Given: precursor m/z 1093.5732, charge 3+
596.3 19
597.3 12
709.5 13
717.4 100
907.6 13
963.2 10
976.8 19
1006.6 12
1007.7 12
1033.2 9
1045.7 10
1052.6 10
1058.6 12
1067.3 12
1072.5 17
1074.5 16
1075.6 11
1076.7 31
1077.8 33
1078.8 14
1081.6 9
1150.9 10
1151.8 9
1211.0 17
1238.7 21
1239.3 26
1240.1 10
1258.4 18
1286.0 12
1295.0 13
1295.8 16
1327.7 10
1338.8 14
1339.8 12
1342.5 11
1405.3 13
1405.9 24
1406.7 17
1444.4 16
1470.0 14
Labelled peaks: 596.3 = y6, 709.5 = y7 +I, 907.6 = y9 +VV, 1006.6 = y10 +V, 1338.8 = y13 +GC[Carbamidomethyl]D, 976.8 = y18++, 1033.2 = y19++ +L, 1238.7 = y23++, 1405.3 = y26++ +GYL, 1327.7 = b12, 1342.5 = b24++, 1058.6 = a10, 1339.8 = y13 isotope
Ranked matches:
- [Carbamidomethyl]-ANVKGYLGPEQLPDC[Carbamidomethyl]LKGC[Carbamidomethyl]DVVVIPAGVPR, outside chance
- ANVK[Carbamidomethyl]GYLGPEQLPDC[Carbamidomethyl]LKGC[Carbamidomethyl]DVVVIPAGVPR, outside chance
The site of the modification is ambiguous.
Observed mass: 3277.698 Da

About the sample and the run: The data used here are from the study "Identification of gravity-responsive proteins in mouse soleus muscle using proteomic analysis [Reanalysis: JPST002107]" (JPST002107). Organism: Mus musculus. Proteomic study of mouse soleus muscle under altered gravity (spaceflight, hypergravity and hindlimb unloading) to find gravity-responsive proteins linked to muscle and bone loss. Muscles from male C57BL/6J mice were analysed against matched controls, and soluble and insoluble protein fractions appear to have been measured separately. Experimental condition: strain: C57BL/6J; material: soleus muscle; treatment: hypergravity. Cleaved with trypsin. The peptides were measured on LTQ Orbitrap Elite. Expect fragment mass errors of up to 0.5 m/z.